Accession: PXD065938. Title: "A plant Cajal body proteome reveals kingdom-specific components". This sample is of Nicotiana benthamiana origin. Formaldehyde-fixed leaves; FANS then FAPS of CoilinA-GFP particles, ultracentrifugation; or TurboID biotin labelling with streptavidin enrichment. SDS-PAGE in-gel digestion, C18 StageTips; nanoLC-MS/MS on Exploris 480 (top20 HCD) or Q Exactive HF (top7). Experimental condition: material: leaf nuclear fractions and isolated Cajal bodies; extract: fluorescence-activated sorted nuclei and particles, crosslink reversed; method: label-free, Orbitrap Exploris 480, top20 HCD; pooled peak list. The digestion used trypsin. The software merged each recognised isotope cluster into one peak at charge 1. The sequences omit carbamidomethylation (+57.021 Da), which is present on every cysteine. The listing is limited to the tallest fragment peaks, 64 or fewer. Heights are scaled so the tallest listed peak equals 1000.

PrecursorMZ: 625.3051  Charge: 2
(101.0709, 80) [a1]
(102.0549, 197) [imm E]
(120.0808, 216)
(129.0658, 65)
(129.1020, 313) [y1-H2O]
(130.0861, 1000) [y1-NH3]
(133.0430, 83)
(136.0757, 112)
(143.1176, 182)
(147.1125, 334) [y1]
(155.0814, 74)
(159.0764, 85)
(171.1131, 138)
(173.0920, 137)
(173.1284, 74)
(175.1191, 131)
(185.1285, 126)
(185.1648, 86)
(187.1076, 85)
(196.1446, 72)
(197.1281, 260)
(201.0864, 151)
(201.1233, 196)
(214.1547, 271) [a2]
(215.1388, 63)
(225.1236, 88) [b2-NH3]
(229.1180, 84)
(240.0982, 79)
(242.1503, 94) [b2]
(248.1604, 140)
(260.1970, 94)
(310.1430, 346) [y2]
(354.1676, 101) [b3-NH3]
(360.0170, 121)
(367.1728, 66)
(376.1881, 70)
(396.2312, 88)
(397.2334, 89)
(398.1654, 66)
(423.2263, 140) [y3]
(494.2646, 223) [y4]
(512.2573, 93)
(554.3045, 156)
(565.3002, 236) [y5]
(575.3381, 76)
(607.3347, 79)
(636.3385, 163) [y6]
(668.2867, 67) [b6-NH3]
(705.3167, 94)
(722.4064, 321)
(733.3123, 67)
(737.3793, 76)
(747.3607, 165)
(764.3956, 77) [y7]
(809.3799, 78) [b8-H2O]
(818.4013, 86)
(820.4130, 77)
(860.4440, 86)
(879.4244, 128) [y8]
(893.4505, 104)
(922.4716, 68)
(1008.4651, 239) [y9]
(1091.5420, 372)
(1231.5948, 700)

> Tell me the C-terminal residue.
K = lysine.

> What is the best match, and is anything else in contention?
QLEDQAAAIM[Dioxidation]K
P(correct): 0.90